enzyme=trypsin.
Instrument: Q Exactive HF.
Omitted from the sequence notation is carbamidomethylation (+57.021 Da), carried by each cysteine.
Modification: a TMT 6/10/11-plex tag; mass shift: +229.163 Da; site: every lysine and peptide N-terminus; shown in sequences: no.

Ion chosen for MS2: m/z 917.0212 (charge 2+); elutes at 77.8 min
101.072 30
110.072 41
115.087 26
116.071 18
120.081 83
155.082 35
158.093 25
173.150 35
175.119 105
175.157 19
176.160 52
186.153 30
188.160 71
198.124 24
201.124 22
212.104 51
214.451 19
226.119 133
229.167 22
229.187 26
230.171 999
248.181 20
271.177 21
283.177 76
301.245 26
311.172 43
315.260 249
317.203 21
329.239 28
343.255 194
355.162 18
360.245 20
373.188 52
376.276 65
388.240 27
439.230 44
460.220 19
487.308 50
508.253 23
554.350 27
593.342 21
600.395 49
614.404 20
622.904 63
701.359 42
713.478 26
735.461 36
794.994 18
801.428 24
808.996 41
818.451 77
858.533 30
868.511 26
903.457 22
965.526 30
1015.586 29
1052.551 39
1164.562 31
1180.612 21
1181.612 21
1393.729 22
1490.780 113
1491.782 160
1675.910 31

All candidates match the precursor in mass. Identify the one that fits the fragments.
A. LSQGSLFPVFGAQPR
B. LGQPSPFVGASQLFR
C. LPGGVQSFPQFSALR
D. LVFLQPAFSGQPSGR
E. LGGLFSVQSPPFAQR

C, namely LPGGVQSFPQFSALR. Matched b and y fragment ions: 3 for A, 3 for B, 12 for C, 3 for D and 3 for E.

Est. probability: 99%
Matched peaks: y1 (175.12), y5 (593.34), y7 (818.45), y8 (965.53), y9 (1052.55), y10 (1180.61), y13 (1393.73), y14 (1490.78), b1 (343.26), b4 (554.35), b7 (868.51), b8 (1015.59), y1-NH3 (158.09), y2-NH3 (271.18), y7-NH3 (801.43), a1 (315.26), int. PGG (212.10), int. PGGV (311.17), int. FPQ (373.19), int. PGGVQ (439.23), int. QSFP (460.22), imm Q (101.07), imm F (120.08), intact tag (230.17), y10 iso1 (1181.61), y14 iso1 (1491.78)